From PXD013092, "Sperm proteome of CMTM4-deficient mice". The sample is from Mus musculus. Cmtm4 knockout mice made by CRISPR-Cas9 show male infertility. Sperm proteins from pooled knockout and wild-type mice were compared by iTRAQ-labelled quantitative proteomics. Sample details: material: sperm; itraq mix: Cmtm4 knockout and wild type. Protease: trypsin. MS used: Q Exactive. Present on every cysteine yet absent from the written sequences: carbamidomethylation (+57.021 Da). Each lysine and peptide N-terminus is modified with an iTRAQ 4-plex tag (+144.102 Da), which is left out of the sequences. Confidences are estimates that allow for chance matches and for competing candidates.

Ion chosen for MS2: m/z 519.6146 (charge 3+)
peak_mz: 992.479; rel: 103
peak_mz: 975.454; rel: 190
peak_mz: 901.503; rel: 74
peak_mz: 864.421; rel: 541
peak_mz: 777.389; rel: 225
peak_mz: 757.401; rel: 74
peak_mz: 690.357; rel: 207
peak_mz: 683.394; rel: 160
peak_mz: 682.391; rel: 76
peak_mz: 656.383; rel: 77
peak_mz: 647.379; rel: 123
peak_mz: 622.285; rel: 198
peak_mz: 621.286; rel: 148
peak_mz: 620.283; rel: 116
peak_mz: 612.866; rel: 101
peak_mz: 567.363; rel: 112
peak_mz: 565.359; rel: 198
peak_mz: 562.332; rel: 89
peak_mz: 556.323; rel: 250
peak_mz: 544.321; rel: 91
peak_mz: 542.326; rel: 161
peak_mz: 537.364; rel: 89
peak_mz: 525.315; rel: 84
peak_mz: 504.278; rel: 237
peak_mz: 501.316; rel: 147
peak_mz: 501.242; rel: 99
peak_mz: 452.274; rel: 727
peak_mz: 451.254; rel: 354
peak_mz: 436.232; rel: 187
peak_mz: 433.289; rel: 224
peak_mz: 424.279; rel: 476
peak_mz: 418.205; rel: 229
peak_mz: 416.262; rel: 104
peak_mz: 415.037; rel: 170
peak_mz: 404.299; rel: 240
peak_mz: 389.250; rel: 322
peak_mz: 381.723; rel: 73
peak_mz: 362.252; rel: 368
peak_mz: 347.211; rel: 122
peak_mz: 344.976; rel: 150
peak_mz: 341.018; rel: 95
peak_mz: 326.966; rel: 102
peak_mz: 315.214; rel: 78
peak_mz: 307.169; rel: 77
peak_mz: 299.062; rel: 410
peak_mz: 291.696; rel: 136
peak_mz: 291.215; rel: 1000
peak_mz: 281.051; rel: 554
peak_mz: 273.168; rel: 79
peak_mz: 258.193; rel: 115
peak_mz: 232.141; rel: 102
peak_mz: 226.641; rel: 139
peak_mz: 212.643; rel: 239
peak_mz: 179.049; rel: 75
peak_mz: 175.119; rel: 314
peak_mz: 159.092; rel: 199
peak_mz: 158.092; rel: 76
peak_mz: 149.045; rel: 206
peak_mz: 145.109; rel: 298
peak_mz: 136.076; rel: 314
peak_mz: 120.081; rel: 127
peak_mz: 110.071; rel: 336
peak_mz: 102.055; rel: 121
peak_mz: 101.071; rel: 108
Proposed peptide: LGHLQSSWDTLR
Estimated confidence: confident, 99%
Could also be: none
Modified residues: only the fixed ones
Monoisotopic mass: 1555.8229 Da
Share of listed intensity explained: 41%
Bonds covered: 10 of 11
Protein: Spectrin beta chain, erythrocytic (Sptb, P15508)
Residues: 1551-1562
Measured neutral mass: 1555.822 Da
Order not fixed by the main ion series: T10-L11
Annotation: 101.07: imm. Q, 110.07: imm. H, 145.11: tag ion, 158.09: y1-NH3, 159.09: imm. W, 175.12: y1, 226.64: b3^2, 258.19: b1, 315.21: b2, 347.21: b5^2, 381.72: b6-H2O^2, 389.25: y3, 424.28: a3, 436.23: int. GHLQ, 452.27: b3, 504.28: y4, 537.36: a4, 565.36: b4, 690.36: y5, 777.39: y6, 864.42: y7, 975.45: y8-NH3, 992.48: y8